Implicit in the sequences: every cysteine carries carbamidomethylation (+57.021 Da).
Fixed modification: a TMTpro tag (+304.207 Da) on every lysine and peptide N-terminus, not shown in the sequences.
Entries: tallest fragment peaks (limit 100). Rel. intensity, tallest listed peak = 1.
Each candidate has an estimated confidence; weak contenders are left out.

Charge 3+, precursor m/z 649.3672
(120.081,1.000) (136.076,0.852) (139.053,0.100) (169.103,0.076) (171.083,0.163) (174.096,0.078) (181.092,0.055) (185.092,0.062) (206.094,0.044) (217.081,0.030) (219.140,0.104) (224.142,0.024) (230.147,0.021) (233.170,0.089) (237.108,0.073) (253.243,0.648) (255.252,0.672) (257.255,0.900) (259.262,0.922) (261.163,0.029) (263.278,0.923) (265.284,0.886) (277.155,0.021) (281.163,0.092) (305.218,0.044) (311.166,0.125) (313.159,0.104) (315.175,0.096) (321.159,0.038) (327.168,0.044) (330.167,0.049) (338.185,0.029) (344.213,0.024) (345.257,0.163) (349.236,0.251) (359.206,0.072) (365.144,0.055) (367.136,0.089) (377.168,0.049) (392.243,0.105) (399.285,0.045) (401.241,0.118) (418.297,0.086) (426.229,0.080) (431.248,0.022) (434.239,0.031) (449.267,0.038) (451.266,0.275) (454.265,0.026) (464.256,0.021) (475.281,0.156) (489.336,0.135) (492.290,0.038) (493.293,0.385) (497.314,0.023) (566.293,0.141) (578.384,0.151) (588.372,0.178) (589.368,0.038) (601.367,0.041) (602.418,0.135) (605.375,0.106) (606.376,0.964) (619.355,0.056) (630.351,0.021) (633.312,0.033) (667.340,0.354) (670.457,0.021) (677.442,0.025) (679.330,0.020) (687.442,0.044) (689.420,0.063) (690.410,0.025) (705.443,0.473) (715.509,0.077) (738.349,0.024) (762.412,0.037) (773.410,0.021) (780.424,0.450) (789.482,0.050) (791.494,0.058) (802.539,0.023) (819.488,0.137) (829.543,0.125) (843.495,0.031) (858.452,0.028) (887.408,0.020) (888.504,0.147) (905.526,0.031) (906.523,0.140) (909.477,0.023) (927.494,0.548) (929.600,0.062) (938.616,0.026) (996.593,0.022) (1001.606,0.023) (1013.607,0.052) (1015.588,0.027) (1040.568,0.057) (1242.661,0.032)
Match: STLVNSLFLTDLYR
Confidence in the match: confident
Modified residues: only the fixed ones
Calculated mass: 1945.0845 Da
Mass error: -2.4 ppm
Explained intensity: 44%
Bond coverage: 12 of 13
Observed mass: 1945.080 Da
Residues the ladder does not order: Y13-R14
Interpreted peaks: F immonium at 120.081, Y immonium at 136.076, internal TD at 217.081, internal LY at 277.155, y2-NH3 at 321.159, internal LTD at 330.167, y2 at 338.185, b1 at 392.243, y3-NH3 at 434.239, y3 at 451.266, y7++ at 464.256, b2-H2O at 475.281, b2 at 493.293, y4 at 566.293, a3 at 578.384, b3-H2O at 588.372, b3 at 606.376, y5 at 667.340, b4-H2O at 687.442, b4 at 705.443, y6-H2O at 762.412, y6 at 780.424, a5 at 791.494, b5 at 819.488, b6-H2O at 888.504, b6 at 906.523, y7-H2O at 909.477, y7 at 927.494, b7-H2O at 1001.606, y8 at 1040.568

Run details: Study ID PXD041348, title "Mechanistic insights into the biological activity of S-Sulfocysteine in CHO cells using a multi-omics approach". Sample species: Cricetulus griseus. Protein digestion was performed with trypsin. Acquisition was done on timsTOF Pro.